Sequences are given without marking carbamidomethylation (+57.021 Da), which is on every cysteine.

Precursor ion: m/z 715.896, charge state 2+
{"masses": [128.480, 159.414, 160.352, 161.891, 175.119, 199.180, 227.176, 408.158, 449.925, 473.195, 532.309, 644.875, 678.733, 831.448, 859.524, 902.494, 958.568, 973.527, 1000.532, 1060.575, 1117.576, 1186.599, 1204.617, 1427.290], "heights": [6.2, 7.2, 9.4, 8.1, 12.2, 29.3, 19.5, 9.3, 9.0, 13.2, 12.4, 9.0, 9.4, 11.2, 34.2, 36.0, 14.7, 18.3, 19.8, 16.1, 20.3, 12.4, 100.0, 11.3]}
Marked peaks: 175.119 (y1), 831.448 (y7), 902.494 (y8), 973.527 (y9), 1060.575 (y10), 1117.576 (y11), 1204.617 (y12), 227.176 (b2), 1186.599 (y12-H2O), 199.180 (a2)
Call: ILSGSAADQ[Deamidated]LLSVR
Chance of being right: 90%
PTMs: deamidation on Q9 | Molecular formula: C61H107N17O22 | Bond coverage: 7 of 13 | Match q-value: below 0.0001 | Precursor neutral mass: 1429.777 Da | Residues the ladder does not order: D8-V13

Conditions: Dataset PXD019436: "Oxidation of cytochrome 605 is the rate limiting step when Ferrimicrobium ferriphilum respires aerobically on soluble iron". Material from Ferrimicrobium acidiphilum DSM 19497 was analysed. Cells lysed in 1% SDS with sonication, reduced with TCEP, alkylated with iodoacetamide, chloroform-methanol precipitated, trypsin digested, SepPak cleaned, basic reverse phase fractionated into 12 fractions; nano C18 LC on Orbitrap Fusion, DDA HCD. Sample conditions: strain: DSM 19497; material: cells. The sample was digested using trypsin. Instrument and fragmentation method: Orbitrap Fusion, HCD.